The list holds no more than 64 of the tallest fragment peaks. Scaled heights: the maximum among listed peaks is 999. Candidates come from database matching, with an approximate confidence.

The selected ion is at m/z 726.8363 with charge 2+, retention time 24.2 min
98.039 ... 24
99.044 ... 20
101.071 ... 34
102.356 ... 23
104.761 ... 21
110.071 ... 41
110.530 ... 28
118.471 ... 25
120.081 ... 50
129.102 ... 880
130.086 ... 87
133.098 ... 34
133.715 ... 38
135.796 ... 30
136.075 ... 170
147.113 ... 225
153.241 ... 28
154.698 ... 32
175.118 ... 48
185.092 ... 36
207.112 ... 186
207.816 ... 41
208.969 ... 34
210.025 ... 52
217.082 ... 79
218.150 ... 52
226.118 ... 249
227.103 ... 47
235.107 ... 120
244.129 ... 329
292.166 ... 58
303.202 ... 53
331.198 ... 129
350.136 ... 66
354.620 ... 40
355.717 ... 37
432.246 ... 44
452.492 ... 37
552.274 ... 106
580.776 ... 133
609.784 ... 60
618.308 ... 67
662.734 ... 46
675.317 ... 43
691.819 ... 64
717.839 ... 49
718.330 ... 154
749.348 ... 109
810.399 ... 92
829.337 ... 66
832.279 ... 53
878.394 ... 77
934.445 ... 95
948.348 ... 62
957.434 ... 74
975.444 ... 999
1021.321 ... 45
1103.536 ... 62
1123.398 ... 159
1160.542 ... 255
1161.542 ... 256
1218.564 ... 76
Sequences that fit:
* AYDKPEMGEEGVK - high, 99%
Modified residues: none | Calculated mass: 1451.6602 Da | Share of listed intensity explained: 57% | Peptide ends: one end was not made by the enzyme | Residues the ladder does not order: A1-Y2, G8-E9, G11-V12
Explained peaks:
mz,ion
129.102,y1-H2O+
130.086,y1-NH3+
136.075,imm. Y
147.113,y1+
207.112,a2+
227.103,internal-PE
235.107,b2+
244.129,internal-DK
303.202,y3+
350.136,b3+
432.246,y4+
552.274,y10++
609.784,y11++
618.308,y6+
749.348,y7+
878.394,y8+
957.434,y9-H2O+
975.444,y9+
1103.536,y10+
1218.564,y11+

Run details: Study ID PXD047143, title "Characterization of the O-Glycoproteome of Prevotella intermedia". Derived from Prevotella intermedia ATCC 25611 = DSM 20706. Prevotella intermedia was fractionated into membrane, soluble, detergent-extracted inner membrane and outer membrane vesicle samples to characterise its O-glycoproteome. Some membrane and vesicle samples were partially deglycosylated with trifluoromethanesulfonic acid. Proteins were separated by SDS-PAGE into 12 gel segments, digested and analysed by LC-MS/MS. Recorded for this sample: strain: ATCC 25611. The proteins were cleaved with trypsin. Data were collected on Orbitrap Fusion Lumos.